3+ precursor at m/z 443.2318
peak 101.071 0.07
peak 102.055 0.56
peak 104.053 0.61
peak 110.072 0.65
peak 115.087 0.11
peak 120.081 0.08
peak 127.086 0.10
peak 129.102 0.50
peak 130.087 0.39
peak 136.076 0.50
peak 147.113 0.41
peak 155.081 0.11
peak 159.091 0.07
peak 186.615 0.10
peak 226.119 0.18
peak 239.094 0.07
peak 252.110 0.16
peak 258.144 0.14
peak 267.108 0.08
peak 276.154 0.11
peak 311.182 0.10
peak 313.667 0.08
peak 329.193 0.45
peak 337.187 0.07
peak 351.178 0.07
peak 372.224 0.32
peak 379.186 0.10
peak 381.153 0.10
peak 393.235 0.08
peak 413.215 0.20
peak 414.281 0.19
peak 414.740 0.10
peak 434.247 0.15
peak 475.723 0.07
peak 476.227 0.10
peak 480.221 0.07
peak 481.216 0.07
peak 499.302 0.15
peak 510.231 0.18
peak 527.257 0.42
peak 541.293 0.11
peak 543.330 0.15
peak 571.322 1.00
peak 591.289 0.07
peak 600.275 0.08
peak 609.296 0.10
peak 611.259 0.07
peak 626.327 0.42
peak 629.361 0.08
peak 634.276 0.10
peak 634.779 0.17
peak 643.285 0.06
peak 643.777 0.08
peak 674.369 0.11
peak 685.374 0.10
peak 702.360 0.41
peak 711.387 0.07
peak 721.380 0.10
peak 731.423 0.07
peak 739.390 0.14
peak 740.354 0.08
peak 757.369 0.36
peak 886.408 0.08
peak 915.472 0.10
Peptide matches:
- RATLEMVNHEK: 99%
PTMs: none
Molecular formula: C55H94N18O18S
Bonds covered: 8 of 10
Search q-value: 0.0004
Source protein: Neurofilament medium polypeptide (Nefm, P08553)
Species: Mus musculus
Observed mass: 1326.674 Da
Peptide ends: one end was not made by the enzyme
Order not fixed by the main ion series: R1-T3
Peak assignments:
peak 101.071 0.07 (none)
peak 102.055 0.56 (imm(E))
peak 104.053 0.61 (imm(M))
peak 110.072 0.65 (imm(H))
peak 115.087 0.11 (none)
peak 120.081 0.08 (none)
peak 127.086 0.10 (none)
peak 129.102 0.50 (y1-H2O)
peak 130.087 0.39 (y1-NH3)
peak 136.076 0.50 (none)
peak 147.113 0.41 (y1)
peak 155.081 0.11 (none)
peak 159.091 0.07 (none)
peak 186.615 0.10 (none)
peak 226.119 0.18 (none)
peak 239.094 0.07 (none)
peak 252.110 0.16 (internal NH)
peak 258.144 0.14 (y2-H2O)
peak 267.108 0.08 (internal HE)
peak 276.154 0.11 (y2)
peak 311.182 0.10 (b3-H2O)
peak 313.667 0.08 (y5^2+)
peak 329.193 0.45 (b3)
peak 337.187 0.07 (none)
peak 351.178 0.07 (internal VNH)
peak 372.224 0.32 (none)
peak 379.186 0.10 (y6^2+)
peak 381.153 0.10 (internal NHE)
peak 393.235 0.08 (none)
peak 413.215 0.20 (y3)
peak 414.281 0.19 (none)
peak 414.740 0.10 (none)
peak 434.247 0.15 (none)
peak 475.723 0.07 (none)
peak 476.227 0.10 (none)
peak 480.221 0.07 (internal VNHE)
peak 481.216 0.07 (none)
peak 499.302 0.15 (none)
peak 510.231 0.18 (y4-NH3)
peak 527.257 0.42 (y4)
peak 541.293 0.11 (none)
peak 543.330 0.15 (none)
peak 571.322 1.00 (b5)
peak 591.289 0.07 (b10^2+)
peak 600.275 0.08 (none)
peak 609.296 0.10 (y5-NH3)
peak 611.259 0.07 (none)
peak 626.327 0.42 (y5)
peak 629.361 0.08 (none)
peak 634.276 0.10 (none)
peak 634.779 0.17 (none)
peak 643.285 0.06 (none)
peak 643.777 0.08 (none)
peak 674.369 0.11 (a6)
peak 685.374 0.10 (none)
peak 702.360 0.41 (b6)
peak 711.387 0.07 (none)
peak 721.380 0.10 (none)
peak 731.423 0.07 (none)
peak 739.390 0.14 (none)
peak 740.354 0.08 (none)
peak 757.369 0.36 (y6)
peak 886.408 0.08 (y7)
peak 915.472 0.10 (b8)

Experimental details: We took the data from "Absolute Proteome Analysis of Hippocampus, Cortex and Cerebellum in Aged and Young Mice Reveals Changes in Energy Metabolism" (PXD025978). The sample was sourced from Mus musculus. Sample conditions: strain: C57BL/10J; extract: SDS lysate, MED FASP LysC and trypsin digest. The proteins underwent trypsin digestion. These are HCD spectra acquired on Q Exactive HF.